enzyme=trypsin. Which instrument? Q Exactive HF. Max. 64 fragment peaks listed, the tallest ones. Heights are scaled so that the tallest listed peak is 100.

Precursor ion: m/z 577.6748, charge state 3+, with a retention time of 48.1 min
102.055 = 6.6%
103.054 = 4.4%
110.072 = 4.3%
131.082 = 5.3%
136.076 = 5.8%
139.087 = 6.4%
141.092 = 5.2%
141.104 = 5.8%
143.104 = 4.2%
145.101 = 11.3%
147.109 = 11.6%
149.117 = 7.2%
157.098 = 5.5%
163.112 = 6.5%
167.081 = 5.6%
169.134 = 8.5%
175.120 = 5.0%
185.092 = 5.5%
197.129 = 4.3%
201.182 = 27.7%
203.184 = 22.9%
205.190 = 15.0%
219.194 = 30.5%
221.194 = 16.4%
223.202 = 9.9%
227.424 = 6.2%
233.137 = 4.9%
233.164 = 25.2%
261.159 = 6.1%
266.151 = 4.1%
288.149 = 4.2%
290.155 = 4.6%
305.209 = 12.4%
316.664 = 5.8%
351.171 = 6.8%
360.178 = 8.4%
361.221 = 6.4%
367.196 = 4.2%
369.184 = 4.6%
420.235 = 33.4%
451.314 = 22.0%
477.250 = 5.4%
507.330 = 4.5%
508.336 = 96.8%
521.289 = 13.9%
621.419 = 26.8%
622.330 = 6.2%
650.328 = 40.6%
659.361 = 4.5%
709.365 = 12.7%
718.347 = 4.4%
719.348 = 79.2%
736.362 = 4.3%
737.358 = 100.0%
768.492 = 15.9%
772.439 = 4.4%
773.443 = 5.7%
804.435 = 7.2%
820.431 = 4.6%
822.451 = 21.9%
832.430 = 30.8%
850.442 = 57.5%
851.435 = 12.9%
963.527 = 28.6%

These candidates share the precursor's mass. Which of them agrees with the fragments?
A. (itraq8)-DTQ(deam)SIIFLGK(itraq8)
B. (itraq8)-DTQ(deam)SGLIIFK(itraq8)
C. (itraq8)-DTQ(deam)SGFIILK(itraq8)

A
Matched b and y ions: 10 for A, 5 for B and 5 for C.

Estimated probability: 99%
Fragment annotation:
- int. IF-CO, 233.164
- int. IF, 261.159
- cleaved tag, 305.209
- b1, 420.235
- y1, 451.314
- y2, 508.336
- b2, 521.289
- y3, 621.419
- a3, 622.330
- b3, 650.328
- a4, 709.365
- b4-H2O, 719.348
- b4, 737.358
- y4, 768.492
- a5, 822.451
- b5-H2O, 832.430
- b5, 850.442
- b6, 963.527